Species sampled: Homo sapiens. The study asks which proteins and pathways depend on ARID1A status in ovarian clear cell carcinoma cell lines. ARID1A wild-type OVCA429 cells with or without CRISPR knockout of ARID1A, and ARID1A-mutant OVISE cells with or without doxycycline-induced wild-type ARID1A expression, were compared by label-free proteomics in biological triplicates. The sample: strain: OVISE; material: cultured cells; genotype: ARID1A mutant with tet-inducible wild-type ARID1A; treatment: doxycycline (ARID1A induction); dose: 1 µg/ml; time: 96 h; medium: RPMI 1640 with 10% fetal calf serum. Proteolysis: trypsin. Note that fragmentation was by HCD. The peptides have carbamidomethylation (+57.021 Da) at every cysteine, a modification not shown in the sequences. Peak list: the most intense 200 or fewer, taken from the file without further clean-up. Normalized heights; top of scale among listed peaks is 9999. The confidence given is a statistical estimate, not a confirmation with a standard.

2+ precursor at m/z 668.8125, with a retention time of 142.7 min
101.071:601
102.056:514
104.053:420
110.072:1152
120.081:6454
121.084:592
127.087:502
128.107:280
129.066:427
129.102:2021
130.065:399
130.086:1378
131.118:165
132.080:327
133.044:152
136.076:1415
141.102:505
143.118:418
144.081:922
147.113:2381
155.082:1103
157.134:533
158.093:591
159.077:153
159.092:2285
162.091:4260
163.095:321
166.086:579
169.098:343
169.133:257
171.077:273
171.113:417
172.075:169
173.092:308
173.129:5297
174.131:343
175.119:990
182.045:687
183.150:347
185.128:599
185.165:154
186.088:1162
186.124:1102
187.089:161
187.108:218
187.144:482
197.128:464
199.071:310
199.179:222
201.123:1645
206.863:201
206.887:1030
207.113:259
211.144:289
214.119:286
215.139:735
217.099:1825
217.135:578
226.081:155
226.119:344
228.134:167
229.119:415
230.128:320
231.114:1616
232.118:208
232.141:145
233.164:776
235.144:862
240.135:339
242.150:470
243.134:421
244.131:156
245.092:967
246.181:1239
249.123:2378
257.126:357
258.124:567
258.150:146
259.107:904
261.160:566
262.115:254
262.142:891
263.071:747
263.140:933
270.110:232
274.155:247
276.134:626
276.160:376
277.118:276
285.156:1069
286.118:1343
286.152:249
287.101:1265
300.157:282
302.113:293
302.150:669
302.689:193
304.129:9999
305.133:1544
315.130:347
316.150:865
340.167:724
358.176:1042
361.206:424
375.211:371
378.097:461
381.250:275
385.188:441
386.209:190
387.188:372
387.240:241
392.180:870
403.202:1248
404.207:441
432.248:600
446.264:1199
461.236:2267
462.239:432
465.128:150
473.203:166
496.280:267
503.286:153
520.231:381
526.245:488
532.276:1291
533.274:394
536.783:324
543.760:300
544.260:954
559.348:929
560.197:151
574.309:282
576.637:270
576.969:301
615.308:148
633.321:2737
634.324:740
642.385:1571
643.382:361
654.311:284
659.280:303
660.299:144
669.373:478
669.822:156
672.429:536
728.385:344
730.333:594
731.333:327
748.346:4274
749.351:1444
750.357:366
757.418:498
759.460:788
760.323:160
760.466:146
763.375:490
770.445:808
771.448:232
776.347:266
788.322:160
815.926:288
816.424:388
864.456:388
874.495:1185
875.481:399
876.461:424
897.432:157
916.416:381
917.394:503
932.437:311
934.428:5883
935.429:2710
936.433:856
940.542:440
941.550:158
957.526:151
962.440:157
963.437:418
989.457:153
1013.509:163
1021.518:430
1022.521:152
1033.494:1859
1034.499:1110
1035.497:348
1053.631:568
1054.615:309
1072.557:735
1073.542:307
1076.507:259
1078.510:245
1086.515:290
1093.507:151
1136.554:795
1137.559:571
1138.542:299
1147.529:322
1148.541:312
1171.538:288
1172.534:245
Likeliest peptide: [+42.0106]-FNVWDTAGQEK - 99%
Mods: acetylation on the N-terminus; Molecular formula: C60H85N15O20; Calculated monoisotopic mass: 1335.6095 Da; Precursor mass error: +0.7 ppm; Protein: GTP-binding nuclear protein Ran (RAN, P62826); Organism: Homo sapiens; Neutral mass: 1335.610 Da; Order taken from the database: G8-E10
Peak identities: 101.071 = imm. Q, 102.056 = imm. E, 120.081 = imm. F, 121.084 = imm. F+i, 129.066 = int. AG, 129.102 = y1-H2O, 130.086 = y1-NH3, 147.113 = y1, 155.082 = int. TA-H2O, 158.093 = int. GQ-CO, 159.092 = imm. W, 162.091 = a1, 163.095 = a1+i, 173.092 = int. TA, 186.088 = int. GQ, 186.124 = int. NV-CO, 187.089 = int. GQ+i, 214.119 = int. NV, 257.126 = int. AGQ, 258.124 = y5-NH3²⁺, 276.134 = a2, 286.118 = b2-H2O, 287.101 = b2-NH3, 302.113 = int. WD, 304.129 = b2, 305.133 = b2+i, 315.130 = int. GQE, 385.188 = b3-H2O, 387.188 = y3-NH3, 403.202 = b3, 404.207 = b3+i, 461.236 = y4, 462.239 = y4+i, 532.276 = y5, 615.308 = y6-H2O, 633.321 = y6, 634.324 = y6+i, 660.299 = precursor-NH3²⁺, 730.333 = y7-H2O, 731.333 = y7-H2O+i, 748.346 = y7, 749.351 = y7+i, 750.357 = y7+2i, 788.322 = b6-NH3, 916.416 = y8-H2O, 917.394 = y8-NH3, 934.428 = y8, 935.429 = y8+i, 936.433 = y8+2i, 1033.494 = y9, 1034.499 = y9+i, 1035.497 = y9+2i, 1147.529 = y10, 1148.541 = y10+i